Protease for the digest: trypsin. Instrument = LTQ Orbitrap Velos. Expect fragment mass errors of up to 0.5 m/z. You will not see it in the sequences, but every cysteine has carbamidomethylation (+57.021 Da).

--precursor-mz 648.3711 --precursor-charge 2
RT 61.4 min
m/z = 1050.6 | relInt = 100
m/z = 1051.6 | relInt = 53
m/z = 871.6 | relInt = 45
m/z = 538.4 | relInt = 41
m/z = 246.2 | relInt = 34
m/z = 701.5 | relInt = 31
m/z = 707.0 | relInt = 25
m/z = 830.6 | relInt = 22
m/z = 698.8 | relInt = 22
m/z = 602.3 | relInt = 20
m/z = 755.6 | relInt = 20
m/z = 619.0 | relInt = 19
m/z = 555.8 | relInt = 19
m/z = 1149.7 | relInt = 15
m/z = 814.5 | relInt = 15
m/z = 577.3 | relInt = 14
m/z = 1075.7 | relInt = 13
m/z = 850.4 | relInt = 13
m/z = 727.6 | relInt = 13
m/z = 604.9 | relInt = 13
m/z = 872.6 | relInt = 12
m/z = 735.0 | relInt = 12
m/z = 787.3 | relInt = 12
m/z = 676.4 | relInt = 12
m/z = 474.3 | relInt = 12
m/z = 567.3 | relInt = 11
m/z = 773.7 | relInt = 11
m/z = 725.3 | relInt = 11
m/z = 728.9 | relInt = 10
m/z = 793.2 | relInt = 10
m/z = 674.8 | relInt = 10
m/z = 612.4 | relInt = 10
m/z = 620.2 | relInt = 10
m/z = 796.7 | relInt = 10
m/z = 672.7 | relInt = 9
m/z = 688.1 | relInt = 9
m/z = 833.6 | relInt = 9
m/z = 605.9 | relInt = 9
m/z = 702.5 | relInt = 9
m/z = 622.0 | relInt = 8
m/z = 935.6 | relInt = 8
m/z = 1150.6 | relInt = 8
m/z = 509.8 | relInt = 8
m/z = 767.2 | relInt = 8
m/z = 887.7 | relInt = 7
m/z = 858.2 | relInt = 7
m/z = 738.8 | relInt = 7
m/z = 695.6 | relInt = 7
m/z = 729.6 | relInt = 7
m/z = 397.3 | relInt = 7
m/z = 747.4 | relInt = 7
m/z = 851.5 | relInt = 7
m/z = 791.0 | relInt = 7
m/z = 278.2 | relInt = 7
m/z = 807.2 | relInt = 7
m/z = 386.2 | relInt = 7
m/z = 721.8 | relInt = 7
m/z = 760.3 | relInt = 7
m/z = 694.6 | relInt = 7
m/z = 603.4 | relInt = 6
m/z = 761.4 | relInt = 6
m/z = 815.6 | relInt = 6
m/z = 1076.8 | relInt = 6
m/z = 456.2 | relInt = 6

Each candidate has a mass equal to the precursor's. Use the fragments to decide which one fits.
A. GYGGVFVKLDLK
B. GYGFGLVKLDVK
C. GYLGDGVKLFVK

B - GYGFGLVKLDVK. The b and y ions that match come to 6 for A, 15 for B and 7 for C.

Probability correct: 99%
What each peak is: 246.2 y2; 474.3 y4; 602.3 y5; 701.5 y6; 814.5 y7; 871.6 y8; 509.8 y9++; 1075.7 y10; 538.4 y10++; 278.2 b3; 694.6 b7; 935.6 b9; 1050.6 b10; 1149.7 b11; 456.2 y4-H2O; 577.3 b6-H2O; 676.4 b7-H2O; 397.3 a4; 567.3 a6; 603.4 y5 13C; 702.5 y6 13C; 815.6 y7 13C; 872.6 y8 13C; 1051.6 b10 13C; 1076.8 y10 13C; 1150.6 b11 13C